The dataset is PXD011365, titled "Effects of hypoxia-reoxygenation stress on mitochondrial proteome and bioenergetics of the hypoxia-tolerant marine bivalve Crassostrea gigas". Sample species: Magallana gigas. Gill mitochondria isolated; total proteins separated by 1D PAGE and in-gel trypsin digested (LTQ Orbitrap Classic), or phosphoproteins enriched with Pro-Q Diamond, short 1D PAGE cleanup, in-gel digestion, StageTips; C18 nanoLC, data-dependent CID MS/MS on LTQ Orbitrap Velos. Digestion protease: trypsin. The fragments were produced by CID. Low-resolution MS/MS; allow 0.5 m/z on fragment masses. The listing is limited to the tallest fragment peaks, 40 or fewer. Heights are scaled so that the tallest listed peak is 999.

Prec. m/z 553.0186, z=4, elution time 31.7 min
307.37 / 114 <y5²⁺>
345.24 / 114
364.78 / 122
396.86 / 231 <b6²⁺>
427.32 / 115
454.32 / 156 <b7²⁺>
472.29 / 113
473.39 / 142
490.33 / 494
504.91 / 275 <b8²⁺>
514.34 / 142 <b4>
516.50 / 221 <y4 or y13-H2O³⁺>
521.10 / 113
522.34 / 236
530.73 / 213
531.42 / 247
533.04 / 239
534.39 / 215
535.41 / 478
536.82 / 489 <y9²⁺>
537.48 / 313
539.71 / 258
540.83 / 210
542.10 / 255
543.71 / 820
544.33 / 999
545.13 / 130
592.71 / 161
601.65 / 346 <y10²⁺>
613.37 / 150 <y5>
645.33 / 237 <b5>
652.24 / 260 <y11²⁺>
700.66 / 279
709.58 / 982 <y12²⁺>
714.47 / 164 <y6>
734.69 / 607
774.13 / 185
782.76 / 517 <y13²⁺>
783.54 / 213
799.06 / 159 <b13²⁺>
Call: IRDEMM[+15.9949]DTETEKTPLQQK (prob. 0.90); alternatively IRDEM[+15.9949]MDTETEKTPLQQK (prob. 0.05)
Same sequence; the site is what is uncertain.
Explained intensity: 38% | Stretches of unproven order: I1-E4, T10-K12, P14-K18